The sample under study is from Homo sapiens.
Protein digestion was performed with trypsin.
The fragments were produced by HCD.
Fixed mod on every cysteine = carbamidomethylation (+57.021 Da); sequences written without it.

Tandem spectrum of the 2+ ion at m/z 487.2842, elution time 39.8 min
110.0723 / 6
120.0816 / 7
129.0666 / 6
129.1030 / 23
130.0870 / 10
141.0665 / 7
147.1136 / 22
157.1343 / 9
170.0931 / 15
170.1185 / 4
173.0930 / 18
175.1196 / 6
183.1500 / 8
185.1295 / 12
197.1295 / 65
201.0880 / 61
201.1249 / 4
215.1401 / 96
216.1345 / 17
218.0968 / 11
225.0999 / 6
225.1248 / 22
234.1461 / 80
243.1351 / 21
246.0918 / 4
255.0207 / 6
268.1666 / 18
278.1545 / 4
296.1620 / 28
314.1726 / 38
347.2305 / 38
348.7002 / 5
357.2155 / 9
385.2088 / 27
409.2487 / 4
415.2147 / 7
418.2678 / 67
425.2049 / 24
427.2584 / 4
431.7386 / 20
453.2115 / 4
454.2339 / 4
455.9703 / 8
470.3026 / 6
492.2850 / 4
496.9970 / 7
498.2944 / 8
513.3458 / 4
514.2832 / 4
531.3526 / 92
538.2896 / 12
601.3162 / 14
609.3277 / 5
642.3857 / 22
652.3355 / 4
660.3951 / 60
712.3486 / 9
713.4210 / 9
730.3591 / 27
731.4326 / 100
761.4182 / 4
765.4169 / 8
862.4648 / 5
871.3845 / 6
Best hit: Q(deam)LAELAISK (confidence 99%)
Molecular formula: C43H76N10O15 | Precursor error: +4.8 ppm | Source protein: Coatomer subunit beta' (COPB2, P35606) | Position in protein: 672-680 | Taxon: Homo sapiens
Peak annotations: 129.1030 y(1)-H2O, 130.0870 y(1)-NH3, 147.1136 y(1), 157.1343 internal LA-CO, 173.0930 internal AE-CO, 185.1295 internal LA, 201.0880 internal AE, 201.1249 y(4)-NH3^2+, 215.1401 a(2), 216.1345 y(2)-H2O, 225.1248 b(2)-H2O, 234.1461 y(2), 243.1351 b(2), 296.1620 b(3)-H2O, 314.1726 b(3), 347.2305 y(3), 357.2155 y(7)-H2O^2+, 385.2088 internal AELA, 418.2678 y(4), 425.2049 b(4)-H2O, 427.2584 internal LAEL, 513.3458 y(5)-H2O, 531.3526 y(5), 538.2896 b(5)-H2O, 609.3277 b(6)-H2O, 642.3857 y(6)-H2O, 660.3951 y(6), 713.4210 y(7)-H2O, 731.4326 y(7)